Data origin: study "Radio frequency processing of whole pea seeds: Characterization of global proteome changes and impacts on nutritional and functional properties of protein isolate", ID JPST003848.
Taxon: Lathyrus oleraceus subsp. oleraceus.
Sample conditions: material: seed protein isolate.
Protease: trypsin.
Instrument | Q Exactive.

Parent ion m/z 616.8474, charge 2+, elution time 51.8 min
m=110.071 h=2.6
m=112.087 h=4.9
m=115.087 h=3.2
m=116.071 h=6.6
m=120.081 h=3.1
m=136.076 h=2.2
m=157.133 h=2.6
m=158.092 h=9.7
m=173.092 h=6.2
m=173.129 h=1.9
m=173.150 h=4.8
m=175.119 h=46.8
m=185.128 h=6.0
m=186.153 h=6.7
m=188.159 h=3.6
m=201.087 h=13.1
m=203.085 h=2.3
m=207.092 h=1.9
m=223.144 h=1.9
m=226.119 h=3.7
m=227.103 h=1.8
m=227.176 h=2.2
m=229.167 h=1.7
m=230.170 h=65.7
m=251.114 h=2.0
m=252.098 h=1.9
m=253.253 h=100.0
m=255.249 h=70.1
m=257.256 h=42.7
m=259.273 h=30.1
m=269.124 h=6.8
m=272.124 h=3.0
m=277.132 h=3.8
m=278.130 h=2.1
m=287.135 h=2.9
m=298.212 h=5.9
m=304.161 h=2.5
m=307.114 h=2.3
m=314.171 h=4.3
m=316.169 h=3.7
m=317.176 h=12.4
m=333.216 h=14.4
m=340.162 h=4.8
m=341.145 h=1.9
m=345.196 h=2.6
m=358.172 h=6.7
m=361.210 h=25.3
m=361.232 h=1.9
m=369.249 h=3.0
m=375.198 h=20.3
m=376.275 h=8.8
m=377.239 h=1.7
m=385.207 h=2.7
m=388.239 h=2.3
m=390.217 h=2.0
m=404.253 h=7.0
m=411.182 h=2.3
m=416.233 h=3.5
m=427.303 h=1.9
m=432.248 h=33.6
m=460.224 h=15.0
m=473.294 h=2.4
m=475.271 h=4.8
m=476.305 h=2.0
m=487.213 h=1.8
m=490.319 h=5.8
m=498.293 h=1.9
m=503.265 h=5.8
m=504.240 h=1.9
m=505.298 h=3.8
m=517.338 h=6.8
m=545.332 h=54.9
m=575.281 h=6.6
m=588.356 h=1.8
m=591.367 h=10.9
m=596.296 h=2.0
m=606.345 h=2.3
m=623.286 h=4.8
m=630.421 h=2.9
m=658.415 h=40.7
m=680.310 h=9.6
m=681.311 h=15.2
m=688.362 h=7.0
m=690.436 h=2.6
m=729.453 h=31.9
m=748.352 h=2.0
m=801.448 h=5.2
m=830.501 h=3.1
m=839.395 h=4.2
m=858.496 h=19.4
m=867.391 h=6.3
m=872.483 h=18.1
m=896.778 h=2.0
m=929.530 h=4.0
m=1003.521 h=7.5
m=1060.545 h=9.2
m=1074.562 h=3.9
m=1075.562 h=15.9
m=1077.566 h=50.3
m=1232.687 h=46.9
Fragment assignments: 175.119 [y(1)], 304.161 [y(2)], 375.198 [y(3)], 504.240 [y(4)], 575.281 [y(5)], 688.362 [y(6)], 801.448 [y(7)], 872.483 [y(8)], 361.210 [b(1)], 432.248 [b(2)], 545.332 [b(3)], 658.415 [b(4)], 729.453 [b(5)], 858.496 [b(6)], 929.530 [b(7)], 158.092 [y(1)-NH3], 287.135 [y(2)-NH3], 358.172 [y(3)-NH3], 487.213 [y(4)-NH3], 333.216 [a(1)], 404.253 [a(2)], 517.338 [a(3)], 630.421 [a(4)], 830.501 [a(6)], 1232.687 [parent], 272.124 [internal AEA], 298.212 [internal ALL], 314.171 [internal LAE], 369.249 [internal ALLA], 385.207 [internal LAEA], 112.087 [immonium R-NH3], 230.170 [cleaved tag]
Candidates, best first:
* [TMT6plex]-MALLAEAER (confidence 99%)
Modifications: a TMT 6/10/11-plex tag on the N-terminus; Elemental formula: C50[13C]4H94N13[15N]O16S; Bond coverage: 8 of 8; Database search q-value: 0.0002
Probable second peptide in the scan: [TMT6plex]-DDYGWTSTVTNK[TMT6plex] (3+, m/z 615.65): 376.275 [y(1)], 460.224 [b(2)], 490.319 [y(2)], 591.367 [y(3)], 623.286 [b(3)], 680.310 [b(4)], 690.436 [y(4)]